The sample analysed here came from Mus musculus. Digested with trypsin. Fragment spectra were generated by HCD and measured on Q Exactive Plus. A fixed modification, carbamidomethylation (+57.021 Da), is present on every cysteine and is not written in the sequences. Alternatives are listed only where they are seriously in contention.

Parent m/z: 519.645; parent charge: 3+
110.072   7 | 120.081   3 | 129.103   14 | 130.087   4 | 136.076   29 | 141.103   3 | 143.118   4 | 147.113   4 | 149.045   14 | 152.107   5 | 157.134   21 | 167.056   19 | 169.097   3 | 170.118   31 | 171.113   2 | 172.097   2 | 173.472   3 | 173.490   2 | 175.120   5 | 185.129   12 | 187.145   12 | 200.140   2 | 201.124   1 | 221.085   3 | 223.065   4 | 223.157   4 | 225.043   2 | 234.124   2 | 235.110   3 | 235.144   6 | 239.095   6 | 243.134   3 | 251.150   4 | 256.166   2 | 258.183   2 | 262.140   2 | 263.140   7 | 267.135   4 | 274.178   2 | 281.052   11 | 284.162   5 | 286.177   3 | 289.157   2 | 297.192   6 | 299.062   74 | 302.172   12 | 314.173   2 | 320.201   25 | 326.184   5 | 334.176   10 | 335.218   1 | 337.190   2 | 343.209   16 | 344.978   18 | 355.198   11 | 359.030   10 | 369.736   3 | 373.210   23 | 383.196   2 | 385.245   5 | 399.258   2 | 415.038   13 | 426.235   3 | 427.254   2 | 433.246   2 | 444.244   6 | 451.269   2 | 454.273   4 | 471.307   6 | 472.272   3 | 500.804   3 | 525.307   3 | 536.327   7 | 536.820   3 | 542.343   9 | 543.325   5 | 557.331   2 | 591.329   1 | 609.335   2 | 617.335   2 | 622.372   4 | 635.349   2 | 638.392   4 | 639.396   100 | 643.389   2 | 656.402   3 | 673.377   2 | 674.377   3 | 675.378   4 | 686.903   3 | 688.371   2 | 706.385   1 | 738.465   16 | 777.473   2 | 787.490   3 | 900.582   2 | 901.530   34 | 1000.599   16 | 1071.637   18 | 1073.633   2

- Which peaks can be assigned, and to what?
  175.120 y1 +R | 343.209 y3 +PA | 471.307 y4 +K | 542.343 y5 +A | 639.396 y6 +P | 320.201 y6^2 | 738.465 y7 +V | 369.736 y7^2 | 901.530 y8 +Y | 451.269 y8^2 | 1000.599 y9 +V | 500.804 y9^2 | 1071.637 y10 +A | 536.327 y10^2 | 643.389 y11^2 +K(hib) | 686.903 y12^2 +S | 185.129 b2 +IA | 557.331 b5 +SK(hib)A | 656.402 b6 +V | 326.184 y3-NH3 | 454.273 y4-NH3 | 622.372 y6-NH3 | 638.392 b6-H2O | 157.134 a2 | 141.103 internal PA-CO | 143.118 internal AV-CO | 169.097 internal PA | 171.113 internal AV | 200.140 internal AK | 235.144 internal VY-CO | 258.183 internal K(hib)A-CO | 263.140 internal VY | 274.178 internal SK(hib)-CO | 284.162 internal SK(hib)-H2O | 286.177 internal K(hib)A | 297.192 internal PAK | 302.172 internal SK(hib) | 334.176 internal AVY | 355.198 internal ASK(hib)-H2O | 373.210 internal ASK(hib) | 385.245 internal K(hib)AV | 433.246 internal AVYV | 444.244 internal ASK(hib)A | 136.076 imm. Y

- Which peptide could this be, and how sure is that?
  IASK(hib)AVYVPAKPAR
ID confidence: probable, 90%
Could also be: -